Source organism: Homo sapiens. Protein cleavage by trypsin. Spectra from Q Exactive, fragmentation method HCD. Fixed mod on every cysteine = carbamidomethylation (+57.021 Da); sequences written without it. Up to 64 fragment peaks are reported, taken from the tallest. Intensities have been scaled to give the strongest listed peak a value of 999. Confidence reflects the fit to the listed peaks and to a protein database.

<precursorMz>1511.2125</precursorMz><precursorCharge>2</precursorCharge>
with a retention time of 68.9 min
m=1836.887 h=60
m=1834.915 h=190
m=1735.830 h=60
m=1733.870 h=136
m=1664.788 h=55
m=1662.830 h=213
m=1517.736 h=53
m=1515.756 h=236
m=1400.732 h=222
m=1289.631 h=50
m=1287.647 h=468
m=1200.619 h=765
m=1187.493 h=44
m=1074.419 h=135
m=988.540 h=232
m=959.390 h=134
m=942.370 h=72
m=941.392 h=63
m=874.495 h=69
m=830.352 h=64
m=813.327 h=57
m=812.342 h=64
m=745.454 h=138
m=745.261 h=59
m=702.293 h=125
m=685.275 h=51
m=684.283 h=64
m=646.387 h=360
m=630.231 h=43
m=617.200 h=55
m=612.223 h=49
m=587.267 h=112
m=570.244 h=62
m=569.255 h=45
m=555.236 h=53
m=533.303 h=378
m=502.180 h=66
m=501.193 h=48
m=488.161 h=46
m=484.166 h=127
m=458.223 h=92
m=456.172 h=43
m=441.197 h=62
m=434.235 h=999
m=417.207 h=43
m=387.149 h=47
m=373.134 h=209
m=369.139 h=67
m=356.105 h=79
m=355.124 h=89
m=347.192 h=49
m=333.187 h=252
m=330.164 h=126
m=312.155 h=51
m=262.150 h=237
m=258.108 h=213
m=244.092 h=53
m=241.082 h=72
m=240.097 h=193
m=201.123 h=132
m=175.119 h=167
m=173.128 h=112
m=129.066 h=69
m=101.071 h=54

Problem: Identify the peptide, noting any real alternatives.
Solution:
* SLEQEDQEDITAFDLSPDNEVLVTASR, confident, 99%

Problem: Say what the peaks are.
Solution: 175.12 y1 | 262.15 y2 | 333.19 y3 | 434.24 y4 | 533.30 y5 | 646.39 y6 | 745.45 y7 | 874.50 y8 | 988.54 y9 | 1200.62 y11 | 1287.65 y12 | 1400.73 y13 | 1515.76 y14 | 1662.83 y15 | 1733.87 y16 | 1834.92 y17 | 201.12 b2 | 330.16 b3 | 458.22 b4 | 587.27 b5 | 702.29 b6 | 830.35 b7 | 959.39 b8 | 1074.42 b9 | 1187.49 b10 | 417.21 y4-NH3 | 312.16 b3-H2O | 441.20 b4-NH3 | 569.26 b5-H2O | 570.24 b5-NH3 | 684.28 b6-H2O | 812.34 b7-H2O | 813.33 b7-NH3 | 942.37 b8-NH3 | 173.13 a2 | 240.10 internal EQ-H2O | 244.09 internal DQ | 258.11 internal EQ | 355.12 internal QED-H2O | 369.14 internal EQE-H2O | 373.13 internal QED | 387.15 internal EQE | 456.17 internal PDNE | 488.16 internal DQED | 501.19 internal QEDQ | 502.18 internal EQED | 555.24 internal PDNEV | 101.07 imm Q

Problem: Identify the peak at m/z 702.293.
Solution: The identity of the m/z 702.293 peak is b6: the first 6 residues (SLEQED), charge 1+.